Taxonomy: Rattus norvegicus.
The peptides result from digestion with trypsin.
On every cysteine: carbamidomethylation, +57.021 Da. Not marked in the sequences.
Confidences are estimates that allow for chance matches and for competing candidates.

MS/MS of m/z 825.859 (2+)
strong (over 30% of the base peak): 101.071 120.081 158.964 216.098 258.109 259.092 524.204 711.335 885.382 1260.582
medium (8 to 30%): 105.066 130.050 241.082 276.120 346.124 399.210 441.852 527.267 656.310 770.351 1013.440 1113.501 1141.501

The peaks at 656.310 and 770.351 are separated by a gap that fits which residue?
The peaks are 114.041 apart, matching asparagine (N) with residue mass 114.043.

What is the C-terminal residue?
The residue is glutamate (E).

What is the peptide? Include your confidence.
RNQQENDQQFSQE
Confidence: 0.99

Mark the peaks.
{"Imm-Q": 101.071, "Imm-F": 120.081, "y1-H2O": 130.050, "internal SQ": 216.098, "y2-H2O": 258.109, "y2-NH3": 259.092, "y2": 276.120, "y3-NH3": 346.124, "b3": 399.210, "b4": 527.267, "b5": 656.310, "b6": 770.351, "b7": 885.382, "b8": 1013.440, "a9": 1113.501, "b9": 1141.501}

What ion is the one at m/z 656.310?
The ion observed at m/z 656.310 is b5. It represents the first 5 residues (RNQQE), charge 1+.

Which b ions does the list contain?
b3, b4, b5, b6, b7, b8 and b9.